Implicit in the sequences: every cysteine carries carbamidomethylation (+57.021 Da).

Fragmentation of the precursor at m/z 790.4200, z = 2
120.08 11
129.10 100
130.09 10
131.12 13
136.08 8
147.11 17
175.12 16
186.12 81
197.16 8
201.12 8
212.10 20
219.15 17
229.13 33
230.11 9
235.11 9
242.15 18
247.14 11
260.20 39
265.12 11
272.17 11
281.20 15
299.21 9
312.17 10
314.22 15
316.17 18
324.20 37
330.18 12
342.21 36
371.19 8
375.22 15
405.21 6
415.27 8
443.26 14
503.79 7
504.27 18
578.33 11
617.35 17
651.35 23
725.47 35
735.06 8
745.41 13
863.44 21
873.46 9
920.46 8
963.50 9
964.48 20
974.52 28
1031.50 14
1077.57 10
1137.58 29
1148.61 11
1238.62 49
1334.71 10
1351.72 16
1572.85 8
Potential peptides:
1. [Carbamyl]-GKLTYTQQLEDLK - confident
Theoretical neutral mass: 1578.8253 Da | Intensity explained: 57% | Cleavages seen: 11 of 12 | Protein's organism: Homo sapiens | Precursor neutral mass: 1578.825 Da
Matched peaks: [(147.11, "y1"), (260.20, "y2"), (375.22, "y3"), (504.27, "y4"), (617.35, "y5"), (745.41, "y6"), (873.46, "y7"), (974.52, "y8"), (1137.58, "y9"), (1238.62, "y10"), (1351.72, "y11"), (229.13, "b2"), (342.21, "b3"), (443.26, "b4"), (963.50, "b8"), (129.10, "y1-H2O"), (130.09, "y1-NH3"), (212.10, "b2-NH3"), (324.20, "b3-H2O"), (314.22, "a3"), (415.27, "a4"), (230.11, "internal-TQ"), (242.15, "internal-QL"), (265.12, "internal-TY"), (371.19, "internal-QLE"), (136.08, "imm Y")]

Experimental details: The sample was taken from Homo sapiens. The sample: clinical group: histologically normal; time: fetal; material: heart; extract: basic reversed-phase peptide fractionation; method: basic reversed-phase fractionation, LTQ Orbitrap Elite; fraction: 20. Protease used: trypsin. Precursor fragmentation: HCD.